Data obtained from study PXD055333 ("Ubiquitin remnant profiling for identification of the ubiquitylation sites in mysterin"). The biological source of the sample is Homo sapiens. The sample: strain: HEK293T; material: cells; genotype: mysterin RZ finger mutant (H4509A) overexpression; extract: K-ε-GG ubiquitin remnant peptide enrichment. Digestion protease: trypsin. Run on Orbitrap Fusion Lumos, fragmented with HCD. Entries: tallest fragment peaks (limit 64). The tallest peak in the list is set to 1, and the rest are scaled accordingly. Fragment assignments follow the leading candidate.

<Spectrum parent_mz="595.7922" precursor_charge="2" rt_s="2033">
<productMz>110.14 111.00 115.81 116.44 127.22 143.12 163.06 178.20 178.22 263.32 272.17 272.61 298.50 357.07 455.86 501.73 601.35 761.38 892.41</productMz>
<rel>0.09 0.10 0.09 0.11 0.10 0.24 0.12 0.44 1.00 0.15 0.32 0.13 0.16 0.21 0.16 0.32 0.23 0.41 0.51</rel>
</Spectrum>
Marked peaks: y2 +PR 272.17, y4 +SK(+114.04) 601.35, y5 +C(+57.02) 761.38, y6 +M 892.41, y7-H2O^2 501.73, a2 143.12
Top candidate: AVQMC(+57.02)SK(+114.04)PR 0.99
Theoretical neutral mass: 1189.5696 Da
Precursor error: +0.2 ppm
Backbone bonds with an ion: 4 of 8
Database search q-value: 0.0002
Neutral mass: 1189.570 Da
Order not shown by the fragments: A1-Q3, S6-K7, P8-R9